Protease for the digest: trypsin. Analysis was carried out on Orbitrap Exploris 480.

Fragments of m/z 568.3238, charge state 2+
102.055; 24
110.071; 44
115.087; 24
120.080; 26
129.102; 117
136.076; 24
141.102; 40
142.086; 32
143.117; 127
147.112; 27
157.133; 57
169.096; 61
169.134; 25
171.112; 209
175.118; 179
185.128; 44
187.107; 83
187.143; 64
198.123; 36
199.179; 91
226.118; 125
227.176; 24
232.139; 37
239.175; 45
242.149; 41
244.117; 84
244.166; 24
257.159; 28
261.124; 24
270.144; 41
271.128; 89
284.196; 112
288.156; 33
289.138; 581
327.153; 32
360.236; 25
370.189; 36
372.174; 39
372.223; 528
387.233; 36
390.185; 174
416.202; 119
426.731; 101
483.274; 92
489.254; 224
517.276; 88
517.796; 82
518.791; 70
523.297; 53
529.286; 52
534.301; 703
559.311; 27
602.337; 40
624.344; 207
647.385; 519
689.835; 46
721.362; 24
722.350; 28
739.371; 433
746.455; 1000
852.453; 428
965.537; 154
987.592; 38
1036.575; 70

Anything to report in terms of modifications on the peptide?
No, there is none to report.

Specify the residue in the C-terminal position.
Arginine [R].

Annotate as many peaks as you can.
m/z 175.118: y1
m/z 232.139: y2
m/z 360.236: y3
m/z 523.297: y4
m/z 624.344: y5
m/z 739.371: y6
m/z 370.189: y6^2
m/z 852.453: y7
m/z 426.731: y7^2
m/z 965.537: y8
m/z 483.274: y8^2
m/z 1036.575: y9
m/z 518.791: y9^2
m/z 171.112: b2
m/z 284.196: b3
m/z 721.362: y6-H2O
m/z 722.350: y6-NH3
m/z 143.117: a2
m/z 136.076: imm(Y)

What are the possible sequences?
* VAIIDTYKGR [0.90]

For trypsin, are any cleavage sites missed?
The missed-cleavage count is 1, with no cut after K8.